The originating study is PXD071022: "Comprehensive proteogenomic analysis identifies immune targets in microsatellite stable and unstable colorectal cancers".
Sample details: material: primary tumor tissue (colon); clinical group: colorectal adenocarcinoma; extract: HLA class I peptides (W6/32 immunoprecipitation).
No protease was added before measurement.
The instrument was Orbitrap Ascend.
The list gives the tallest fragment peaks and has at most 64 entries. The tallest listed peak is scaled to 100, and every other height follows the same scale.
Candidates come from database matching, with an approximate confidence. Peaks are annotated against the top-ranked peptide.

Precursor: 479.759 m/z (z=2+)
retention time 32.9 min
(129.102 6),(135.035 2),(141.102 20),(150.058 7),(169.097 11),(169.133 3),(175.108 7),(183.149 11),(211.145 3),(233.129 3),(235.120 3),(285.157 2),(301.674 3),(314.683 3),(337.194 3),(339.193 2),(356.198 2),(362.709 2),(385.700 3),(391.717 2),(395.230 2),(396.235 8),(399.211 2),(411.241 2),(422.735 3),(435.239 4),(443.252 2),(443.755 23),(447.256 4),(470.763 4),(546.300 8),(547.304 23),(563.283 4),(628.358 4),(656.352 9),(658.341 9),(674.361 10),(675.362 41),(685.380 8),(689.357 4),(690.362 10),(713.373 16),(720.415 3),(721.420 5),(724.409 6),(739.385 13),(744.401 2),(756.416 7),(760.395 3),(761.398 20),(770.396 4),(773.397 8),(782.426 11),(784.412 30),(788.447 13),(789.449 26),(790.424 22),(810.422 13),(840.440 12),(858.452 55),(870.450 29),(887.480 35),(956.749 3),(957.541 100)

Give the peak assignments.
{"a2+": 141.102, "b2+": 169.097, "y2+": 175.108, "y3-H2O+": 285.157, "b4+": 396.235, "y5+": 563.283, "a6+": 628.358, "b6+": 656.352, "internal PARPYQ": 713.373, "a7+": 756.416, "y7-NH3+": 773.397, "b7+": 784.412, "y7+": 790.424, "y8-NH3+": 870.450, "y8+": 887.480}

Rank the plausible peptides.
APARPYQGV (confident)